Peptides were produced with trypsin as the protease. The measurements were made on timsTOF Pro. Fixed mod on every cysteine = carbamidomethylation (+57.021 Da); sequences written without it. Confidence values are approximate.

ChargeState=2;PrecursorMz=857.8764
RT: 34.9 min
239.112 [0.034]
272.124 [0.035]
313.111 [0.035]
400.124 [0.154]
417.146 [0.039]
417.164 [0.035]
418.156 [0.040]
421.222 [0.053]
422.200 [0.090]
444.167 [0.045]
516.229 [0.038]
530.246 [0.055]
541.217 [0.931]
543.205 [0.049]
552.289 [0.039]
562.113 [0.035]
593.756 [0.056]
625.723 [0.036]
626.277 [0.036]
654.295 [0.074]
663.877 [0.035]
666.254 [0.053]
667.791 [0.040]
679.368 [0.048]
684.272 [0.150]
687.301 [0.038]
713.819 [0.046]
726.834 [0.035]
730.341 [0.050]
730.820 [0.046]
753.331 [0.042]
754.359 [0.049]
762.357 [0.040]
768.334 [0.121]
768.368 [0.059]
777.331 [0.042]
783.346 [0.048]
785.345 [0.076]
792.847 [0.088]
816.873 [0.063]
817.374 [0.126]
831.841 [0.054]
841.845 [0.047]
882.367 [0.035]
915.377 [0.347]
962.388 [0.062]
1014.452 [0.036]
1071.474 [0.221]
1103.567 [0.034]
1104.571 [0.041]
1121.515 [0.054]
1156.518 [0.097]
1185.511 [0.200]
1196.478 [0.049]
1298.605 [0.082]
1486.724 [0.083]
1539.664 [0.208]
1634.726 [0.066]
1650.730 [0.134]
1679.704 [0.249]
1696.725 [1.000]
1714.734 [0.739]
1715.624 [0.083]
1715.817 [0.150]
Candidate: QQCINGVM(ox)NLPHCQ (confident)
Mods: oxidation on M8
Error: -0.2 ppm
Explained intensity: 38%
Cleavages seen: 9 of 13
Order taken from the database: Q1-C3, H12-Q14
Ions assigned: 239.112 (b2-H2O), 400.124 (b3-NH3), 444.167 (y3), 530.246 (b4), 541.217 (y4), 626.277 (b5-H2O), 654.295 (y5), 684.272 (b6-NH3), 768.334 (y6), 783.346 (b7-NH3), 785.345 (y13-NH3²⁺), 915.377 (y7), 1014.452 (y8), 1071.474 (y9), 1121.515 (y10-CH4SO), 1156.518 (b10-H2O), 1185.511 (y10), 1298.605 (y11)